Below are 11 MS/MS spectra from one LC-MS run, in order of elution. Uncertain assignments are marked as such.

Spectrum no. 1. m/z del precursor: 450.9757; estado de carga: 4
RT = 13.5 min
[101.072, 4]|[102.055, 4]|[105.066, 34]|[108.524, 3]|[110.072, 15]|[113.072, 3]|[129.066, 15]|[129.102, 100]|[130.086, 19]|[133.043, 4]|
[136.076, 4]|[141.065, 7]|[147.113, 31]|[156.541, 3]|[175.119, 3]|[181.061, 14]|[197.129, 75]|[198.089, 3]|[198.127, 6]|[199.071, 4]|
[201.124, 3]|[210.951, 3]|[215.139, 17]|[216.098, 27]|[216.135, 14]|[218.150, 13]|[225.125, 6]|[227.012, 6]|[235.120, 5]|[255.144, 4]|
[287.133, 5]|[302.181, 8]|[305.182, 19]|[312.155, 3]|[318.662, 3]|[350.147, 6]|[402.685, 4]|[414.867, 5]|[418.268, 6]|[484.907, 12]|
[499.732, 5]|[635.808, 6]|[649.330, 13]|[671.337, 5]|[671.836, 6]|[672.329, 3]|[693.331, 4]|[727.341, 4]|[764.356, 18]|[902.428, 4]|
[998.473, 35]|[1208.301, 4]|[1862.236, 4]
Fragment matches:
147.113: y1 +K
218.150: y2 +A
305.182: y3 +S
418.268: y4 +L
649.330: y6 +AC[+57.0215]
764.356: y7 +D
998.473: y9 +PH
499.732: y9^2
635.808: y12^2 +GSK
671.337: y13^2 +A
129.102: y1-H2O
130.086: y1-NH3
201.124: y2-NH3
225.125: b2-H2O
312.155: b3-H2O
102.055: a1
215.139: a2
198.089: internal-AGS-H2O
216.098: internal-AGS
287.133: internal-SQA
350.147: internal-PHD
101.072: imm Q
110.072: imm H
133.043: imm C(cam)
671.836: y13^2 13C
Rank 1: ELSQAGSKPHDAC[+57.0215]LSAK via the M+2 peak, 99%
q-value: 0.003
Species: Phaeodactylum tricornutum

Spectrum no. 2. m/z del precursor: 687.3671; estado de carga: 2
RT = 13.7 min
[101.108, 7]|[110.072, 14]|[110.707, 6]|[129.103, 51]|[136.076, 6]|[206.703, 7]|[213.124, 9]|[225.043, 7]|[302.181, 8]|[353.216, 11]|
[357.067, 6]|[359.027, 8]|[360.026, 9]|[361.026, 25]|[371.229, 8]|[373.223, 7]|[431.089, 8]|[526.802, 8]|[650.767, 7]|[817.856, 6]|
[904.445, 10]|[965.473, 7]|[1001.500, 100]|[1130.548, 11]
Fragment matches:
373.223: y3 +PTR
904.445: y9
1001.500: y10 +P
1130.548: y11 +E
371.229: b3 +KLE
353.216: b3-H2O
101.108: a1
Rank 1: KLEPSGSSNVPTR via the M+2 peak, 90%
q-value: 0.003
Species: Phaeodactylum tricornutum

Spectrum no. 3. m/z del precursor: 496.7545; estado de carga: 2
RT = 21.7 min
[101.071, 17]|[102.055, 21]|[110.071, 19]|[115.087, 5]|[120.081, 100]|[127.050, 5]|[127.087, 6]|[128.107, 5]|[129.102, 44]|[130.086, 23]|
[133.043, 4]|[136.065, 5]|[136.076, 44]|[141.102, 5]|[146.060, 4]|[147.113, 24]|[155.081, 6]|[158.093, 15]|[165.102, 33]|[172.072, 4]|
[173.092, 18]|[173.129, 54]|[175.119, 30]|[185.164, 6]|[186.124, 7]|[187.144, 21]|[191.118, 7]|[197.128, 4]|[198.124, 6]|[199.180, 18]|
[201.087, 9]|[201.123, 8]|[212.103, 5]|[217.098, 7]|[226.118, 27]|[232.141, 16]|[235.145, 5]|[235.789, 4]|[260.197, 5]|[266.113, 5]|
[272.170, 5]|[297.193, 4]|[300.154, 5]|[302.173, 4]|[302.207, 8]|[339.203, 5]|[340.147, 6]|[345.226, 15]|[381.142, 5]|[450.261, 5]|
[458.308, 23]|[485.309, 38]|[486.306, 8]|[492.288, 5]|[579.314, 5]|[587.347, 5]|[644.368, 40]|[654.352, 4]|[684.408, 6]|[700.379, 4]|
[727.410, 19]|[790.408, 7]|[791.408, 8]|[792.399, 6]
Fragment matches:
175.119: y1 +R
232.141: y2 +G
345.226: y3 +L
458.308: y4 +L
587.347: y5 +E
644.368: y6 +G
791.408: y7 +M[+15.9949]
201.087: b2 +AE
158.093: y1-NH3
727.410: y7-CH4SO
173.092: a2
300.154: internal-GEL
102.055: imm E
Rank 1: AEM[+15.9949]GELLGR via the M+1 peak, 90%
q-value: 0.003
Species: Phaeodactylum tricornutum

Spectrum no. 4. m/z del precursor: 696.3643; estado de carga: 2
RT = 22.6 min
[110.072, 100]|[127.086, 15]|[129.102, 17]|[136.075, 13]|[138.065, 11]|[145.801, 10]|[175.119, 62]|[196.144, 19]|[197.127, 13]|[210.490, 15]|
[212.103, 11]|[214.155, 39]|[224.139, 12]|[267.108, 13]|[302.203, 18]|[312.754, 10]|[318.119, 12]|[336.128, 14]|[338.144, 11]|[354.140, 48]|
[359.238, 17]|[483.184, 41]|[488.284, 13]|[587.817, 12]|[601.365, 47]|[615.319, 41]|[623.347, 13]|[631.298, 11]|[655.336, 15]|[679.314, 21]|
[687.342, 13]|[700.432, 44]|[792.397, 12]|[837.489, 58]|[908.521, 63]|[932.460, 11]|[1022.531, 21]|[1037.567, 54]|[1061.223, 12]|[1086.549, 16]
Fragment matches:
175.119: y1 +R
359.238: y3 +AI
488.284: y4 +E
601.365: y5 +I
700.432: y6 +V
837.489: y7 +H
908.521: y8 +A
1037.567: y9 +E
587.817: y10^2 +H
354.140: b3 +DTH
483.184: b4 +E
336.128: b3-H2O
687.342: p-NH3^2
267.108: internal-HE
338.144: internal-HEA
110.072: imm H
Rank 1: DTHEAHVIEAIR via the M+1 peak, 90%
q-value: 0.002
Species: Phaeodactylum tricornutum

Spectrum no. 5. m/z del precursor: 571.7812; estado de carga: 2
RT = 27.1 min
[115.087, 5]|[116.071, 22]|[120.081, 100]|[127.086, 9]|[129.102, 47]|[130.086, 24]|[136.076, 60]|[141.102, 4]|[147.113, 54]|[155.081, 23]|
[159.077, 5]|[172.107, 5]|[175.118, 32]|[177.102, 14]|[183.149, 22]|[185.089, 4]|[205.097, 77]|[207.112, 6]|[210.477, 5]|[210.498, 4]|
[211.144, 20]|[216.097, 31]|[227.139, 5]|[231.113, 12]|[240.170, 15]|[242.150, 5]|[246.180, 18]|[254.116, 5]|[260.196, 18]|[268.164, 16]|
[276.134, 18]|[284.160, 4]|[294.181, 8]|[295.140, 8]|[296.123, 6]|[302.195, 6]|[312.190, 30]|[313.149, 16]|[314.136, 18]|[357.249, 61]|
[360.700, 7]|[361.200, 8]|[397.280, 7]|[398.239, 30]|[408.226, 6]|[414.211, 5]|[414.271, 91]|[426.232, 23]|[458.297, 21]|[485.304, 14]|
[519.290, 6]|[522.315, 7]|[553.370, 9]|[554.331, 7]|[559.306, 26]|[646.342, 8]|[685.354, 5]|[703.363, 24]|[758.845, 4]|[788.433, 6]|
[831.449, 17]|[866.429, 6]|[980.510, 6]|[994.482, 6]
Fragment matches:
147.113: y1 +K
246.180: y2 +V
559.306: y5 +PTD
646.342: y6 +S
703.363: y7 +G
866.429: y8 +Y
994.482: y10 +GA
205.097: b2 +FG
276.134: b3 +A
129.102: y1-H2O
130.086: y1-NH3
685.354: y7-H2O
177.102: a2
296.123: internal-PTD-H2O
314.136: internal-PTD
120.081: imm F
136.076: imm Y
Rank 1: FGAYGSPTDVK via the M+1 peak, 99%
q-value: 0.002
Species: Phaeodactylum tricornutum

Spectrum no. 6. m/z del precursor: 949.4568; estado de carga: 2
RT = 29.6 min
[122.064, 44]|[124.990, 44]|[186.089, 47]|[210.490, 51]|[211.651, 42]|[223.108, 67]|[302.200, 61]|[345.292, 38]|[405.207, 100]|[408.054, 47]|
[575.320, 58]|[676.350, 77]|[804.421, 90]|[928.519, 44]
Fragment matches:
405.207: y5
575.320: y7 +GL
676.350: y8 +T
804.421: y10 +GA
223.108: a2
186.089: internal-NA
Rank 1: SYNANQSSLQGATGLGGSGK via the M+1 peak, 60%

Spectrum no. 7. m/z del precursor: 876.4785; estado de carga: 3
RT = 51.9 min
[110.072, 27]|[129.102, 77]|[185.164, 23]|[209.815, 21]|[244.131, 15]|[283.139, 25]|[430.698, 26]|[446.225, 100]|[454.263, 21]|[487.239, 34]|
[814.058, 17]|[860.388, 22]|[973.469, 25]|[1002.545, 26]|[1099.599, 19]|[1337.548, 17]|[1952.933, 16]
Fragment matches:
446.225: y4
1002.545: y10
1099.599: y11 +P
860.388: b7
430.698: b7^2
973.469: b8 +I
487.239: b8^2
129.102: y1-H2O
244.131: y2-H2O
185.164: a2
454.263: internal-PSGVL
110.072: imm H
Rank 1: IVHEDEHIIVVDKPSGVLTVPSDK via the M+1 peak, 60%

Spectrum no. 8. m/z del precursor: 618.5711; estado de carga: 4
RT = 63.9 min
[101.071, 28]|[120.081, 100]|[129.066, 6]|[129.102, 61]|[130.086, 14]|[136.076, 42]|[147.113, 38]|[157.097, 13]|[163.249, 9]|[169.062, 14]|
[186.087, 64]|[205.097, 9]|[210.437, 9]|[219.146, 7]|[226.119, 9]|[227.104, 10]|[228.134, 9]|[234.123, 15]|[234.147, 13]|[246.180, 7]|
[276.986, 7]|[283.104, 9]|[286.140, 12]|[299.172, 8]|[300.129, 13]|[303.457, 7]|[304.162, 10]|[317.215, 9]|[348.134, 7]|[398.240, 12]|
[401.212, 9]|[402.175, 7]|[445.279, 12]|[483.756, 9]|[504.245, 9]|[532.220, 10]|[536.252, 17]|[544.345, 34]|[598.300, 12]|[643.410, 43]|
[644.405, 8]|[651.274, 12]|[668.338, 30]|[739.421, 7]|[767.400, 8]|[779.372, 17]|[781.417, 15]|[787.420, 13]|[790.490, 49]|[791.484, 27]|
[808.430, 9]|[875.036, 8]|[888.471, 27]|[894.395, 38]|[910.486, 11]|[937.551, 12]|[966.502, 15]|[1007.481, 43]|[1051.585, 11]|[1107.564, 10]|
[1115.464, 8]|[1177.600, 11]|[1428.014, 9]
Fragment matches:
147.113: y1 +K
234.147: y2 +S
536.252: y5 +AC[+57.0215]A
651.274: y6 +D
779.372: y7 +K
894.395: y8 +D
1007.481: y9 +I
504.245: y9^2
1177.600: y11 +AV
767.400: b7
910.486: b17^2
129.102: y1-H2O
130.086: y1-NH3
286.140: internal-GVE
299.172: internal-LQG
398.240: internal-LQGV
668.338: internal-PSRPET
101.071: imm Q
Rank 1: VPSRPETLQGVEAVIDKDAC[+57.0215]ASK via the M+1 peak, 90%
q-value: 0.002
Species: Phaeodactylum tricornutum

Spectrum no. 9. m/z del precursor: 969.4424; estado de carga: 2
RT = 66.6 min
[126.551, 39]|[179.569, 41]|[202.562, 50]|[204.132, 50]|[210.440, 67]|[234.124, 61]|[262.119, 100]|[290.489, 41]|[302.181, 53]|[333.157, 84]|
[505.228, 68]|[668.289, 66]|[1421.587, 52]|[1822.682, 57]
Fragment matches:
204.132: y2 +GK
505.228: y5 +DAD
668.289: y6 +Y
262.119: b2 +NF
333.157: b3 +A
234.124: a2
Rank 1: NFAAGM[+15.9949]SGGIAYIYDADGK via the M+1 peak, 90%
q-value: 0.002
Species: Phaeodactylum tricornutum

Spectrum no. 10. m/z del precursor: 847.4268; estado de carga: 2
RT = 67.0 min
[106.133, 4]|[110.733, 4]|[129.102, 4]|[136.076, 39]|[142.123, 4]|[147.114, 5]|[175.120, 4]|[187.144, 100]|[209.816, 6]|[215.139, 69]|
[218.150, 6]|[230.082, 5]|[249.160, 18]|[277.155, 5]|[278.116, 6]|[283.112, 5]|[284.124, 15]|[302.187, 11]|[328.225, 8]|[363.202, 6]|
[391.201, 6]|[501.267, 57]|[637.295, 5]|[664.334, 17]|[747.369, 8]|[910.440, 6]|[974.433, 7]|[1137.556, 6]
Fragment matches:
147.114: y1 +K
218.150: y2 +A
501.267: y5 +PAD
664.334: y6 +Y
974.433: y8 +YM[+15.9949]
215.139: b2 +TI
328.225: b3 +L
129.102: y1-H2O
747.369: y7-CH4SO
910.440: y8-CH4SO
1137.556: y11-CH4SO
187.144: a2
249.160: internal-LY-CO
277.155: internal-LY
278.116: internal-YGG
284.124: internal-PAD
391.201: internal-LYGG
136.076: imm Y
Rank 1: TILYGGIYM[+15.9949]YPADAK via the M+2 peak, 99%
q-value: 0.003
Species: Phaeodactylum tricornutum

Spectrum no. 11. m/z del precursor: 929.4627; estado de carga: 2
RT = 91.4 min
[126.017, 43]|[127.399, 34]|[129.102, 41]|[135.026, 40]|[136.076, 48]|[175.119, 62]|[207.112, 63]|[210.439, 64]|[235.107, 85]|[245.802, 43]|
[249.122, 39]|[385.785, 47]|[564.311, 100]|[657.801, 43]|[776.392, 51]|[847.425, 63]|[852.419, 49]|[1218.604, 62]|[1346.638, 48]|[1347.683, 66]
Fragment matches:
175.119: y1 +R
564.311: y4 +ELF
776.392: y6 +PD
847.425: y7 +A
1218.604: y11
235.107: b2 +SF
207.112: a2
136.076: imm Y
Rank 1: SFIYGAGNTVAPDELFR via the M+1 peak, 90%
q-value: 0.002
Species: Phaeodactylum tricornutum

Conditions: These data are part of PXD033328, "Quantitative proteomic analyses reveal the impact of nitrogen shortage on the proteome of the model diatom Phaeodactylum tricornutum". Organism of origin: Phaeodactylum tricornutum. Experimental condition: strain: Pt1 CCMP2561; material: cells; time: 7 days. The protein sample was treated with trypsin for digestion. Setup: Q Exactive HF, HCD.